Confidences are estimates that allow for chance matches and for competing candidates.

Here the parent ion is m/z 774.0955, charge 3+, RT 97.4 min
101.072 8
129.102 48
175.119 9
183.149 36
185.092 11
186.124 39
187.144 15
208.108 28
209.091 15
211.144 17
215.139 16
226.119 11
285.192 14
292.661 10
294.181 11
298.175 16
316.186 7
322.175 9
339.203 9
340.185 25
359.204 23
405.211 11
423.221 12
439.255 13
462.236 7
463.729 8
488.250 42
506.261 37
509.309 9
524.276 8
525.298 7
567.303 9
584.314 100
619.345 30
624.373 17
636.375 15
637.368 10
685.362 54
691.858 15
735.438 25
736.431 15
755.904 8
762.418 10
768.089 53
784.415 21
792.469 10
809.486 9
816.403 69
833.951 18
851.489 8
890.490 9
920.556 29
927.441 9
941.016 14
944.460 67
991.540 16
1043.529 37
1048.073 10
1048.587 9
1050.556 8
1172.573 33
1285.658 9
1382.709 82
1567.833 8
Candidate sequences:
#1 QPITTIVGKPIEVQMTPQPSR - very strong
Modified residues: none
Elemental formula: C102H174N28O31S
Precursor error: +1.1 ppm
Matched intensity: 79%
Organism: Mus musculus
Stretches of unproven order: Q1-P2, P17-Q18, P19-S20
Fragment matches: y1 +R = 175.119; y3 +PS = 359.204; y5 +PQ = 584.314; y5^2 = 292.661; y6 +T = 685.362; y7 +M = 816.403; y8 +Q = 944.460; y9 +V = 1043.529; y10 +E = 1172.573; y11 +I = 1285.658; y12 +P = 1382.709; y12^2 = 691.858; y13^2 +K = 755.904; y14 +G = 1567.833; y14^2 = 784.415; y15^2 +V = 833.951; y16^2 +I = 890.490; y17^2 +T = 941.016; y18^2 +T = 991.540; y19^2 +I = 1048.073; b2 +QP = 226.119; b3 +I = 339.203; y8-NH3 = 927.441; y8-H2O^2 = 463.729; b2-H2O = 208.108; b2-NH3 = 209.091; b3-NH3 = 322.175; b4-NH3 = 423.221; b5-NH3 = 524.276; b6-H2O = 636.375; b7-H2O = 735.438; b8-H2O = 792.469; b9-H2O = 920.556; b10-H2O^2 = 509.309; a1 = 101.072; precursor-H2O^3 = 768.089; internal PI-CO = 183.149; internal PS = 185.092; internal GK = 186.124; internal IT-CO = 187.144; internal PI = 211.144; internal IT = 215.139; internal VGK = 285.192; internal ITT-H2O = 298.175; internal ITT = 316.186; internal PIE = 340.185; internal PIEV = 439.255

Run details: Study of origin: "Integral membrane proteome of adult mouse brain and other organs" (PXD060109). Sample organism: Mus musculus. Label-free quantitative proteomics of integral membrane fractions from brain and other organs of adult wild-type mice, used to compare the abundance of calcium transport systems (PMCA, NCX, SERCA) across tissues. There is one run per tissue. Sample details: genotype: wild type; material: intestine; extract: integral membrane fraction (carbonate-extracted); time: adult. Enzyme: trypsin.